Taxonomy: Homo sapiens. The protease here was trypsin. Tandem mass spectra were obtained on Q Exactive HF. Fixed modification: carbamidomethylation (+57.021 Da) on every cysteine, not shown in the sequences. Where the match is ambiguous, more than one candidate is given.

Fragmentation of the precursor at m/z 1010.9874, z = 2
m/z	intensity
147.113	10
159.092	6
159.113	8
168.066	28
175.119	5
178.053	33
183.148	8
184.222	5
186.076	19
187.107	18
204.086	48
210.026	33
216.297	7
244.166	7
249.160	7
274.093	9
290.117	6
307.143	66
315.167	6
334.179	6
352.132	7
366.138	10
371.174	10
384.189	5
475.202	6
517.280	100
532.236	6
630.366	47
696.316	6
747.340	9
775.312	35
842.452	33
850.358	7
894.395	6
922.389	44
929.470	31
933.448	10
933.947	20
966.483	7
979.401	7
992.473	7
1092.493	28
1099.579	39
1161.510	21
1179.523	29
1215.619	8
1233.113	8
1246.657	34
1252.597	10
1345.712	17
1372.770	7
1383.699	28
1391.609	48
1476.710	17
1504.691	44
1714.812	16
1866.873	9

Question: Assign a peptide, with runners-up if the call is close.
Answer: SVQCYHFGLSPDLPICK
Confidence in the match: very strong, 99%

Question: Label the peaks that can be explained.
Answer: 147.113 [y1], 159.113 [a2], 187.107 [b2], 290.117 [y2-NH3], 307.143 [y2], 315.167 [b3], 371.174 [internal PIC], 475.202 [b4], 517.280 [y4], 630.366 [y5], 696.316 [b12(2+)], 775.312 [b6], 842.452 [y7], 894.395 [a7], 922.389 [b7], 929.470 [y8], 979.401 [b8], 1092.493 [b9], 1099.579 [y10], 1161.510 [b10-H2O], 1179.523 [b10], 1246.657 [y11], 1383.699 [y12], 1391.609 [b12], 1504.691 [b13], 1714.812 [b15]